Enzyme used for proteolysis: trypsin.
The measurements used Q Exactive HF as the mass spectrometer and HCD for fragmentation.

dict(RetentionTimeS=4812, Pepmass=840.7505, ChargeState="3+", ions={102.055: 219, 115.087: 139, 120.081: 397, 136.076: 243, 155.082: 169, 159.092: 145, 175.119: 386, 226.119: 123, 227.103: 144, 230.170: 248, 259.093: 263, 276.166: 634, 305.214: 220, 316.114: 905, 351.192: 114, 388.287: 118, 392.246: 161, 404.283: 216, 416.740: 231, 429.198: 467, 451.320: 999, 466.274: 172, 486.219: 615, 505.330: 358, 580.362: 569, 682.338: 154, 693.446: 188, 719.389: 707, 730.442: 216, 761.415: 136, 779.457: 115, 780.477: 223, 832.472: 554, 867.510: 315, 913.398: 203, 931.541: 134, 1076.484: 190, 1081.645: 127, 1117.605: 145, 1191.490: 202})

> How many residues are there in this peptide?
Its length is 21 residues.

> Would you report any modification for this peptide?
Modified: yes (a TMTpro tag on the N-terminus).

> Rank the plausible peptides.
{"[TMTpro]-SPTELVGELVDYGFSSSGDTR": 0.99}

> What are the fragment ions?
| m/z | ion |
|---|---|
| 102.055 | immonium E |
| 120.081 | immonium F |
| 136.076 | immonium Y |
| 175.119 | y_1 |
| 276.166 | y_2 |
| 305.214 | intact tag |
| 392.246 | b_1 |
| 719.389 | b_4 |
| 832.472 | b_5 |
| 913.398 | y_9 |
| 931.541 | b_6 |
| 1117.605 | b_8 |
| 1191.490 | y_11 |

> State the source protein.
Pre-mRNA-splicing factor ATP-dependent RNA helicase DEAH1 (ESP3, Q8VY00), residues 38 to 58; it is shared, with other genes numbering 2.